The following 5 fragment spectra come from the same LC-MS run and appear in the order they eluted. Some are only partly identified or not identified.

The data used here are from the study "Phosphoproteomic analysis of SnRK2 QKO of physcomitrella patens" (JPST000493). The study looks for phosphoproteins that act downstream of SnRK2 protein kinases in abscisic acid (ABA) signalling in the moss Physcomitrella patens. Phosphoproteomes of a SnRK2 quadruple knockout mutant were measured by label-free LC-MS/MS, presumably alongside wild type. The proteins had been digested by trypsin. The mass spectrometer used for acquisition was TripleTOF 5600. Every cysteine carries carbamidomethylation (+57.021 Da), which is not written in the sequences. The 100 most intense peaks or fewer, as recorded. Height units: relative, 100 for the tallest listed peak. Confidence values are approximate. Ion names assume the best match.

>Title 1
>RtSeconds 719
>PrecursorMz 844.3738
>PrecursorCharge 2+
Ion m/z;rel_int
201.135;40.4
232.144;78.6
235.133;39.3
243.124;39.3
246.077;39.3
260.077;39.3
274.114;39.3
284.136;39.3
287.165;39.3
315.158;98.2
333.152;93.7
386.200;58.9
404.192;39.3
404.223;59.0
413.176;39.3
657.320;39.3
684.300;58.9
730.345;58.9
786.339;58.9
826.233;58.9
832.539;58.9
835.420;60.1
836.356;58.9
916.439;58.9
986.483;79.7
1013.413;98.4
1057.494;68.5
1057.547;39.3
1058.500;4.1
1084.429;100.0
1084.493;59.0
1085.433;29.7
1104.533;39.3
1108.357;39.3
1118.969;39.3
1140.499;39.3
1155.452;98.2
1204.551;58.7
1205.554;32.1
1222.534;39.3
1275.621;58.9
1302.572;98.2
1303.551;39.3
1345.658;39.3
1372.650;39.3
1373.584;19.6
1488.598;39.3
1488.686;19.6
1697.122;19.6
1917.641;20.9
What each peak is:
- y2, 232.144
- y4, 404.223
- y9, 1013.413
- y10, 1084.429
- y12, 1302.572
- y13, 1373.584
- b4, 386.200
- y7-H3PO4, 730.345
- y10-H3PO4, 986.483
- y11-H3PO4, 1057.494
- y12-H3PO4, 1204.551
- y13-H3PO4, 1275.621
- internal NAFA, 404.192
- y11-H3PO4 isotope, 1058.500
- y10 isotope, 1085.433
- y12-H3PO4 isotope, 1205.554
Suggested sequence: SINAFAANAEQS(ph)ATGR
Match confidence: fairly high
Alternative assignments: SINAFAANAEQSAT(ph)GR, very low
The peaks do not settle the modification site.
Residues whose order the peaks leave open: S1-N3, F5-A6, N8-S12, A13-T14, G15-R16

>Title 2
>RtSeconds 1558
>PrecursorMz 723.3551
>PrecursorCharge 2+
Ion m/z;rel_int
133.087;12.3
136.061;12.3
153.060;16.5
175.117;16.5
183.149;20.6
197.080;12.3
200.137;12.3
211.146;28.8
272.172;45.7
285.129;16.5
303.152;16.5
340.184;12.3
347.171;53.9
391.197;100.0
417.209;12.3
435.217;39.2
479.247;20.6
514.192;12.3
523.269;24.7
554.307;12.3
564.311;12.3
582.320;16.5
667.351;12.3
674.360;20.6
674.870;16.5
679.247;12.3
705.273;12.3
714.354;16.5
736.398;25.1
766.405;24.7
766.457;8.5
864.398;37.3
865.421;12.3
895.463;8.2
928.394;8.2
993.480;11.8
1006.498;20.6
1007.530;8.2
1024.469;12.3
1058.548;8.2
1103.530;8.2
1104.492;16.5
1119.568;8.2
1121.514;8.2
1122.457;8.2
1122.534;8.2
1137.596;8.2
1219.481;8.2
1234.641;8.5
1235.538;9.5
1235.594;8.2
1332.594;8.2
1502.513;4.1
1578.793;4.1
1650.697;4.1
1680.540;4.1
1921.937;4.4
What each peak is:
- y1, 175.117
- y2, 272.172
- y7, 864.398
- y11, 1332.594
- b2, 211.146
- b5, 582.320
- b9, 1007.530
- y8-H3PO4, 895.463
- y9-H2O, 1104.492
- y10-H3PO4, 1137.596
- y11-H3PO4, 1234.641
- b5-H2O, 564.311
- a2, 183.149
- precursor-H3PO4 2+, 674.360
- precursor-H2O 2+, 714.354
- internal PLE, 340.184
Suggested sequence: IPLEEPQLSS(ph)PR
Match confidence: fairly high
Alternative assignments: IPLEEPQLS(ph)SPR, very low
The peaks do not settle the modification site.
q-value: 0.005; Residues whose order the peaks leave open: L3-E5, P6-S9

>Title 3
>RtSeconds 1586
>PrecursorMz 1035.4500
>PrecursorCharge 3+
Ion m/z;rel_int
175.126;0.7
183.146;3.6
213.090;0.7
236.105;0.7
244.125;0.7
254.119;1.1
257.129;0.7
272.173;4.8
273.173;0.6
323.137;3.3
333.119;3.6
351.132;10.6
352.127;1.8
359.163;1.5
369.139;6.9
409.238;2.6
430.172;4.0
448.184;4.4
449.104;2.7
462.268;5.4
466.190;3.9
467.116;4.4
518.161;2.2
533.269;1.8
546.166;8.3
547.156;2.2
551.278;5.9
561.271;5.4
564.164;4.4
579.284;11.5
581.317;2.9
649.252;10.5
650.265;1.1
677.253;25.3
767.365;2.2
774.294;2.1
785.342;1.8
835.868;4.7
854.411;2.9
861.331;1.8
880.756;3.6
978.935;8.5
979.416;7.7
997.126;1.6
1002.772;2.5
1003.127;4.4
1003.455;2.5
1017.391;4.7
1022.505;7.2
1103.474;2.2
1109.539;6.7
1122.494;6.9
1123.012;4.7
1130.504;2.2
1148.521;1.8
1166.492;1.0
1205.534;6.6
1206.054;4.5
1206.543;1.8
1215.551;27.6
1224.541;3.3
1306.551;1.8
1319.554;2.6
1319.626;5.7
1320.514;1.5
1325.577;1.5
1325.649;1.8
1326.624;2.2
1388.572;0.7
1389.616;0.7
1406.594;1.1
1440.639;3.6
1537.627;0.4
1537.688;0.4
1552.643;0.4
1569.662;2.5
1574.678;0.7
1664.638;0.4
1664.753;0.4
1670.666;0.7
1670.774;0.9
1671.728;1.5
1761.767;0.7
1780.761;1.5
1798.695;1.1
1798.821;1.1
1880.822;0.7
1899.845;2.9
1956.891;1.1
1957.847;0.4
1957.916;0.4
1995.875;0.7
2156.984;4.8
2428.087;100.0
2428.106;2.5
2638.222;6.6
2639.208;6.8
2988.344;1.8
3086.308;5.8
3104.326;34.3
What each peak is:
- y2, 272.173
- y3, 409.238
- y5, 581.317
- y7, 767.365
- y8, 854.411
- y10, 1022.505
- y11, 1109.539
- y12, 1224.541
- y14, 1440.639
- y15, 1569.662
- y15 2+, 785.342
- y16 2+, 835.868
- y18, 1899.845
- y19, 1956.891
- y19 2+, 978.935
- y21, 2156.984
- y22 2+, 1122.494
- y24, 2428.087
- y26, 2638.222
- y26 2+, 1319.626
- b2, 213.090
- b4, 467.116
- b5, 564.164
- b6, 677.253
- b7, 774.294
- b8, 861.331
- b13, 1306.551
- y15-NH3, 1552.643
- y17-H2O, 1780.761
- y24-H2O 2+, 1205.534
- y24-NH3 2+, 1206.054
- b4-H3PO4, 369.139
- b4-H2O, 449.104
- b5-H3PO4, 466.190
- b5-H2O, 546.166
- b6-H3PO4, 579.284
- b10-H2O, 1017.391
- precursor-H3PO4 3+, 1002.772
- precursor, 3104.326
- y26 isotope, 2639.208
Suggested sequence: (pyro)-QTSS(ph)PLPSSSLGTQTEDTDSPASGETAHPR
Match confidence: low
Alternative assignments: (pyro)-QT(ph)SSPLPSSSLGTQTEDTDSPASGETAHPR, very low; (pyro)-QTS(ph)SPLPSSSLGTQTEDTDSPASGETAHPR, very low
The peaks do not settle the modification site.

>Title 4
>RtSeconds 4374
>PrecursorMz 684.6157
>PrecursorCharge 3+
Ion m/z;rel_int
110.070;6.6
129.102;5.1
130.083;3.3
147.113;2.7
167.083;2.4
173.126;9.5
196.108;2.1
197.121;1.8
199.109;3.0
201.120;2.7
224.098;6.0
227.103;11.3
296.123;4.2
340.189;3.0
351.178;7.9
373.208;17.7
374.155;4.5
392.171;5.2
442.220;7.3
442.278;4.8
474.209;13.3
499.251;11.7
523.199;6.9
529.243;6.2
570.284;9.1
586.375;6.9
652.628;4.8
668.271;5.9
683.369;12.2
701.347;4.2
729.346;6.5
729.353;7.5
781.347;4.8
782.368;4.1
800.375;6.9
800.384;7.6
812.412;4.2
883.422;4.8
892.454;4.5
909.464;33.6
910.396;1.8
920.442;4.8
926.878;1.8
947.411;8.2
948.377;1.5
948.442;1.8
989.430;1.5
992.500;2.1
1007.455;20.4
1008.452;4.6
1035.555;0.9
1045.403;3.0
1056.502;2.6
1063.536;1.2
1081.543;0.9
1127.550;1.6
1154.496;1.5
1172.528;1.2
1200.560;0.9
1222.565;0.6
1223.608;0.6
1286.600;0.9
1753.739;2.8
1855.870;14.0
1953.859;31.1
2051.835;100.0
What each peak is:
- y1, 147.113
- y3, 373.208
- y6, 668.271
- y7, 781.347
- y8, 910.396
- y9, 1007.455
- y10, 1154.496
- b2, 201.120
- b9, 1045.403
- b9 2+, 523.199
- y1-H2O, 129.102
- y5-H3PO4, 499.251
- y6-H3PO4, 570.284
- y8-H3PO4, 812.412
- y9-H3PO4, 909.464
- y9-H2O, 989.430
- y10-H3PO4, 1056.502
- y11-H3PO4, 1127.550
- y16-H3PO4, 1753.739
- b7-H3PO4, 729.346
- b8-H3PO4, 800.375
- b9-H3PO4, 947.411
- b9-H3PO4 2+, 474.209
- b12-H3PO4, 1286.600
- a2, 173.126
- precursor, 2051.835
- internal PEL, 340.189
- imm H, 110.070
- y9 isotope, 1008.452
Suggested sequence: TVS(ph)HGQHAM(ox)PELAGS(ph)PEK
Match confidence: fairly high
Alternative assignments: T(ph)VSHGQHAM(ox)PELAGS(ph)PEK, very low
The peaks do not settle the modification site.
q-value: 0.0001; Residues whose order the peaks leave open: T1-V2, S3-A8, A13-S15, P16-E17

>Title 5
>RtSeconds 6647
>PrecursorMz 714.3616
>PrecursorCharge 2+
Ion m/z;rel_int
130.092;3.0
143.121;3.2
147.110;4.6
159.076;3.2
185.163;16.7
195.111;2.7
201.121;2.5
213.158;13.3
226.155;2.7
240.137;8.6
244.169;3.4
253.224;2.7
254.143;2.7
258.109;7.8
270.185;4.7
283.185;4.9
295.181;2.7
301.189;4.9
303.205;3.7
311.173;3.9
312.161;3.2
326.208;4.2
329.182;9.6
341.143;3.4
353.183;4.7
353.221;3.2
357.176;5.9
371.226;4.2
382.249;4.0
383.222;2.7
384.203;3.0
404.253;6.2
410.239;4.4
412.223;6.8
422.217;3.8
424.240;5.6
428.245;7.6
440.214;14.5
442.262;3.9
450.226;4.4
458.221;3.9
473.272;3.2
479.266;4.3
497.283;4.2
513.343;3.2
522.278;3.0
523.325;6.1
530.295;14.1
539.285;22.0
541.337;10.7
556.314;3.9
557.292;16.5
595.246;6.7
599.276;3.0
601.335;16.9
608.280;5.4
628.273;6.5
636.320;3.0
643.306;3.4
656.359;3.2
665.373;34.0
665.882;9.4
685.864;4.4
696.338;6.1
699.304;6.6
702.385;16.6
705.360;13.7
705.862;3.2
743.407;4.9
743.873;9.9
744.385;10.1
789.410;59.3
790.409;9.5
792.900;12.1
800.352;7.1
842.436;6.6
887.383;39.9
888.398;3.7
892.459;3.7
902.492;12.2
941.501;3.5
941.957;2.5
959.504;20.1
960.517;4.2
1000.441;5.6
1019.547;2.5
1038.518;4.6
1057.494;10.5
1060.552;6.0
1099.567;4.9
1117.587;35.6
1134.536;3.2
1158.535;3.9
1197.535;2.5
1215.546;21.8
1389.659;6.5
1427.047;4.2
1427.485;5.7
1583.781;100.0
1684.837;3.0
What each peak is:
- y1, 147.110
- y3, 303.205
- y4, 404.253
- y6, 628.273
- y7, 699.304
- y8, 800.352
- y9, 887.383
- y11, 1057.494
- y12, 1158.535
- y13, 1215.546
- y13 2+, 608.280
- b2, 213.158
- b3, 270.185
- b4, 371.226
- b5, 428.245
- b6, 541.337
- y5-H3PO4, 473.272
- y6-H3PO4, 530.295
- y7-H3PO4, 601.335
- y8-H3PO4, 702.385
- y9-H3PO4, 789.410
- y10-H3PO4, 902.492
- y11-H3PO4, 959.504
- y12-H3PO4, 1060.552
- y13-H3PO4, 1117.587
- y13-H2O, 1197.535
- y13-H2O 2+, 599.276
- b4-H2O, 353.221
- b5-H2O, 410.239
- b6-H2O, 523.325
- a2, 185.163
- precursor-H3PO4 2+, 665.373
- precursor-H2O 2+, 705.360
- internal GT, 159.076
- internal IS, 201.121
- internal GTGI, 329.182
- precursor-H2O 2+ isotope, 705.862
- y9-H3PO4 isotope, 790.409
Suggested sequence: LVGTGISTAGS(ph)TGVK
Match confidence: fairly high
Alternative assignments: LVGTGISTAGST(ph)GVK, very low
The peaks do not settle the modification site.
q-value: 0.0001; Residues whose order the peaks leave open: L1-V2, G10-S11, G13-V14